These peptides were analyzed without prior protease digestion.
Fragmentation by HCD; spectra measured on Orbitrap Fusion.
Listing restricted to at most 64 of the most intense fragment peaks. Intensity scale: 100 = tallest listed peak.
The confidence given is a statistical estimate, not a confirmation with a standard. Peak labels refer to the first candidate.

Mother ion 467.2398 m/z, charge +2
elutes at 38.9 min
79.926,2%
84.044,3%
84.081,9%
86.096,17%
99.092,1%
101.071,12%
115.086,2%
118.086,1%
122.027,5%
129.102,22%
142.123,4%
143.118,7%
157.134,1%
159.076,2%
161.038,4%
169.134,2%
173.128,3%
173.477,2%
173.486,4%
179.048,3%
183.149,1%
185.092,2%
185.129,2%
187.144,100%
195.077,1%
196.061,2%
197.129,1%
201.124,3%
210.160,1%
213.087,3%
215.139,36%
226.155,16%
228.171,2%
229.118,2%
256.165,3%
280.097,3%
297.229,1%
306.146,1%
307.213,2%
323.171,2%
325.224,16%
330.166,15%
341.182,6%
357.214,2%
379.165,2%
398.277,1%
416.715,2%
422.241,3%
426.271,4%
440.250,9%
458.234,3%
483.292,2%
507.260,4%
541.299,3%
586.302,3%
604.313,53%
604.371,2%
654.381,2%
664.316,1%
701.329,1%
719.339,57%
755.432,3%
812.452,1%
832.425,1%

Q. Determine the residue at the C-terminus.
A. Cysteine [C].

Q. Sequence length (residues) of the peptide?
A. Length: 9 residues.

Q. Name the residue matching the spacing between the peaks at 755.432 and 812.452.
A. A gap of 57.020 fits glycine (G), residue mass 57.021.

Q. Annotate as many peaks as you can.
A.
* 122.027 = y1
* 179.048 = y2
* 280.097 = y3
* 379.165 = y4
* 507.260 = y5
* 604.313 = y6
* 719.339 = y7
* 832.425 = y8
* 416.715 = y8^2+
* 215.139 = b2
* 330.166 = b3
* 654.381 = b6
* 755.432 = b7
* 812.452 = b8
* 161.038 = y2-H2O
* 586.302 = y6-H2O
* 701.329 = y7-H2O
* 197.129 = b2-H2O
* 187.144 = a2
* 458.234 = parent-H2O^2+
* 159.076 = internal TG
* 173.128 = internal VT-CO
* 185.092 = internal DP-CO
* 201.124 = internal VT
* 213.087 = internal DP
* 226.155 = internal PK
* 228.171 = internal KV
* 229.118 = internal LD
* 325.224 = internal PKV
* 341.182 = internal DPK
* 426.271 = internal PKVT
* 440.250 = internal DPKV
* 483.292 = internal PKVTG
* 84.081 = K-NH3 immonium
* 86.096 = L/I immonium

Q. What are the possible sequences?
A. TLDPKVTGC (99%)

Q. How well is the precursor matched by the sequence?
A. We calculate m/z 467.2391, so the error is +1.4 ppm.

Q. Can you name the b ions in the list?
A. b2, b3, b6, b7 and b8.

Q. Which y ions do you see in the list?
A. y1, y2, y3, y4, y5, y6, y7 and y8.

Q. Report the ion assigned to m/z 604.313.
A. m/z 604.313 is identified as y6, representing the last 6 residues (PKVTGC), charge 1+.